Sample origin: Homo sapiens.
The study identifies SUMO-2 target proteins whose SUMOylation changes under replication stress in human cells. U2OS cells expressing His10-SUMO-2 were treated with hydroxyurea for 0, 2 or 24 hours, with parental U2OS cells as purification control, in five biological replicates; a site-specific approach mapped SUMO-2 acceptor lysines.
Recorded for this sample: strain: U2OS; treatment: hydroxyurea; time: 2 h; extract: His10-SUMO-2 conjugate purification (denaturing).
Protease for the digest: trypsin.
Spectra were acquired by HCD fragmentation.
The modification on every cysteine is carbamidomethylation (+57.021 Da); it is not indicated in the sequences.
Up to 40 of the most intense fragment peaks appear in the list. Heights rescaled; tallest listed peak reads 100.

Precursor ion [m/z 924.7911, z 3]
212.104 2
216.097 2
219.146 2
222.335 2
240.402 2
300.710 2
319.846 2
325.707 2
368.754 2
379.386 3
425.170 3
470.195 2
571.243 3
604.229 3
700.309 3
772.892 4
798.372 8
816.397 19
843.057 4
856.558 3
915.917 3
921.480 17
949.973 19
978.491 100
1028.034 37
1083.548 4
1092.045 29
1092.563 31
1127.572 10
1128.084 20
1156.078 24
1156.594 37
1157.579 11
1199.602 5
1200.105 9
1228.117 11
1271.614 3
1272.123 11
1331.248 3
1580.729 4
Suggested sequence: ASASGSGAQVGGPISSGSSASSVTVTRSYR via the M+1 peak, probability 0.85 or ASASGSGAQ[+0.9840]VGGPISSGSSASSVTVTRSYR, probability 0.05
The 1 Da shift has two readings: isotope or deamidation.
Mods: none; Calculated monoisotopic mass: 2770.3482 Da; Share of listed intensity explained: 69%; Observed mass: 2771.351 Da (M+1 peak)
Peaks accounted for (first sequence):
ion	m/z
b3-18	212.104
int(ASG)	216.097
b8-18	571.243
y15(2+)	772.892
b10-18	798.372
b10	816.397
y18(2+)	921.480
y19(2+)	949.973
y20(2+)	978.491
y21(2+)	1028.034
y22-17(2+)	1083.548
y22(2+)	1092.045
y23(2+)	1127.572
y24(2+)	1156.078
y25(2+)	1199.602
y25(2+) iso1	1200.105
y26(2+)	1228.117
y27(2+)	1271.614
y27(2+) iso1	1272.123